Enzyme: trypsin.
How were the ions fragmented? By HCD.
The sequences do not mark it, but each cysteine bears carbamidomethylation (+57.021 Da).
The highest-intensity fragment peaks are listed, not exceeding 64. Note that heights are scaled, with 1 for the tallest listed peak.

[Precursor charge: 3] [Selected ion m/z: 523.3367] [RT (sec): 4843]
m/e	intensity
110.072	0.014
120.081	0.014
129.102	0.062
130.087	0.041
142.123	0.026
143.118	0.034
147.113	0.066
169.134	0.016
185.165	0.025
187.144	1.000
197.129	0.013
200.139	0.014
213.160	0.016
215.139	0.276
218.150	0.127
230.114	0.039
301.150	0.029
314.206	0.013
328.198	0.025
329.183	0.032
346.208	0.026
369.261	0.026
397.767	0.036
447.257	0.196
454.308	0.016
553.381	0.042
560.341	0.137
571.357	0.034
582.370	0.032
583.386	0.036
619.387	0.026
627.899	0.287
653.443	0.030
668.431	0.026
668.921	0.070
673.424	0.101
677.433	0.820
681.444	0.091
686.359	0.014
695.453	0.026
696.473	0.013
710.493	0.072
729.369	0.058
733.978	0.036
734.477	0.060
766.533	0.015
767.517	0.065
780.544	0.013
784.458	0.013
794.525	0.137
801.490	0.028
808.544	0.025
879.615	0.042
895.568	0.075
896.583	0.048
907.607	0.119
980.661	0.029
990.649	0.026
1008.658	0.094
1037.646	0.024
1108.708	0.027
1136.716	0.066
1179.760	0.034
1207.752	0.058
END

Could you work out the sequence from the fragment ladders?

The uncharged mass of the precursor at m/z 523.3367 (3+) is 1566.988 Da.

In the y series, reading runs from the C-terminus and begins at water plus a proton (19.018):
y1 147.113: +128.095 = K
y2 218.150: +71.037 = A
y3 346.208: +128.058 = Q
y4 447.257: +101.049 = T
y5 560.341: +113.084 = L/I
y6 673.424: +113.083 = L/I
y7 801.490: +128.066 = Q
Mass difference, last y ion to MH+: 766.51 = a stretch that the mass alone does not identify

From a start of one proton (1.007), the b ions read from the N-terminal end:
b2 215.139: +214.132 = possibly L/I + T
b3 314.206: +99.067 = V
b 696.473: +382.267 = a stretch that the mass alone does not identify
b 767.517: +71.044 = A
b 895.568: +128.051 = Q
b 1008.658: +113.090 = L/I

Reading, N- to C-terminus: {214.132}V{382.267}AQLLTQAK (unresolved stretches are given as masses). L stands for leucine or isoleucine, which have the same mass.

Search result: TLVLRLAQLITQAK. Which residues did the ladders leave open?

214.132 = TL (calculated 214.132)
382.267 = LRL (calculated 382.269)
The whole peptide comes to 1566.982 Da, against 1566.988 measured.

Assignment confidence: 99%
Annotation: 129.102 (y1-H2O), 130.087 (y1-NH3), 147.113 (y1), 185.165 (int(LV-CO)), 187.144 (a2), 197.129 (b2-H2O), 200.139 (y2-H2O), 213.160 (int(LV)), 215.139 (b2), 218.150 (y2), 230.114 (int(TQ)), 301.150 (int(TQA)), 314.206 (b3), 328.198 (y3-H2O), 329.183 (y3-NH3), 346.208 (y3), 369.261 (int(VLR)), 447.257 (y4), 560.341 (y5), 571.357 (y10 2+), 619.387 (y11-NH3 2+), 627.899 (y11 2+), 668.431 (y12-H2O 2+), 668.921 (y12-NH3 2+), 673.424 (y6), 677.433 (y12 2+), 696.473 (b6), 733.978 (y13 2+), 734.477 (y13 2+ M+1), 767.517 (b7), 784.458 (y7-NH3), 801.490 (y7), 895.568 (b8), 980.661 (a9), 990.649 (b9-H2O), 1008.658 (b9)